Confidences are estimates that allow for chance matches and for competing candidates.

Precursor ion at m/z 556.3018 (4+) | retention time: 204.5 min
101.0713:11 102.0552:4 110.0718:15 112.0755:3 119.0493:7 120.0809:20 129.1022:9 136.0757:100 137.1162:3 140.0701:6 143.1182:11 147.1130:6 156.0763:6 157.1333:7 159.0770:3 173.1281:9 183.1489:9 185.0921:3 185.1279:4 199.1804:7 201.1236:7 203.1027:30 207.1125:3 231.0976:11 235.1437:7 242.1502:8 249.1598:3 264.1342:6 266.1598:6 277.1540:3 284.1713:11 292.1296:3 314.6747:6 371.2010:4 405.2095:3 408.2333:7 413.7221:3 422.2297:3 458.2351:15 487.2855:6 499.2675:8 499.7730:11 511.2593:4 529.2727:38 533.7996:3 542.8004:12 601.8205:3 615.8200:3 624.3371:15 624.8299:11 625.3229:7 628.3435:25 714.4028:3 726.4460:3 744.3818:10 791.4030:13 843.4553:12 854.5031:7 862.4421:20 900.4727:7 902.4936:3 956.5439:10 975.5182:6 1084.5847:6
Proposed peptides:
1. [+42.0106]-TENTKKVIQYLAYVASSHK - confident
PTMs: acetylation on the N-terminus
Formula: C100H160N26O31
Calculated monoisotopic mass: 2221.1743 Da
Explained intensity: 68%
Measured neutral mass: 2221.178 Da
Matched peaks:
Y immonium 136.0757
y5 529.2727
y6 628.3435
y8 862.4421
H immonium 110.0718
b10^2+ 624.3371
y4 458.2351
y7 791.4030
b7 843.4553
b9^2+ 542.8004
Q immonium 101.0713
y2 284.1713
y11-18^2+ 624.8299
b8 956.5439
b6 744.3818
y1-18 129.1022
int(IQ) 242.1502
int(LA-28) 157.1333
y11-17^2+ 625.3229
b9 1084.5847
y2-18 266.1598
y1 147.1130
y9 975.5182
int(QY-28) 264.1342
y6^2+ 314.6747
y3 371.2010
E immonium 102.0552
y5-18 511.2593
int(LA) 185.1279
int(YL) 277.1540
int(YL-28) 249.1598
b9-18^2+ 533.7996
int(IQY) 405.2095
int(AS) 159.0770
int(QY) 292.1296
b7^2+ 422.2297
b7-17^2+ 413.7221
b10-17^2+ 615.8200

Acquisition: The sample is from Homo sapiens. Recorded for this sample: material: formalin-fixed paraffin-embedded tumor tissue; clinical group: diffuse large B-cell lymphoma; mixed: patient tumor and super-SILAC cell line standard; extract: tryptic peptides, strong anion exchange fractionation. Enzyme: trypsin. The peptide ions were fragmented by HCD.